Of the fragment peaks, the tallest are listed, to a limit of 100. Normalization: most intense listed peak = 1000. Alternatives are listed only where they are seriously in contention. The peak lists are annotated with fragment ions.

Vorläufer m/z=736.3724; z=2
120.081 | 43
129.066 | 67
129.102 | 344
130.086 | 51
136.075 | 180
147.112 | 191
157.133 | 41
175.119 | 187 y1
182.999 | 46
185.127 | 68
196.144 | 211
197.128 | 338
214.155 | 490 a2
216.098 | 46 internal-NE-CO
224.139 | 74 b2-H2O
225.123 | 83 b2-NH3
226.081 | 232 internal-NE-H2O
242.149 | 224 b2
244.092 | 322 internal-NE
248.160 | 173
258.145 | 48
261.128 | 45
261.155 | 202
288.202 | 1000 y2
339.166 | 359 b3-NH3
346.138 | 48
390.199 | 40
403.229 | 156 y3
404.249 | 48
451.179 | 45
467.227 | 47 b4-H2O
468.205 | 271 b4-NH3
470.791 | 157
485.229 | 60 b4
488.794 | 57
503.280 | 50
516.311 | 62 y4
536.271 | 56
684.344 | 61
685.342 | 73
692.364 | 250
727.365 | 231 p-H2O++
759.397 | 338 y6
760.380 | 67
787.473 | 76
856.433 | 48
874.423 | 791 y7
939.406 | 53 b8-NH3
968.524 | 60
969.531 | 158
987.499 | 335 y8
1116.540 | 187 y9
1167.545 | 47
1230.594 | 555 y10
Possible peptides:
1) QLNEIDNELDIR (high)
Elemental formula: C61H102N18O24
Theoretical neutral mass: 1470.7314 Da
Mass error: -0.8 ppm
Bonds covered: 9 of 11
Taxon: Saccharomyces cerevisiae

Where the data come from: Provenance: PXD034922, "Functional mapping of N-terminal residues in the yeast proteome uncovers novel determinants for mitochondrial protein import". Organism: Saccharomyces cerevisiae. Conditions of this sample: strain: BY4741; material: cells; genotype: NAT3-protein A tagged; treatment: bait Nat3p (NatB); extract: IgG affinity purification of translating ribosomes (sel-TRAP). Proteolysis was carried out with trypsin. The peptide ions were fragmented by HCD; the mass spectrometer was Q Exactive.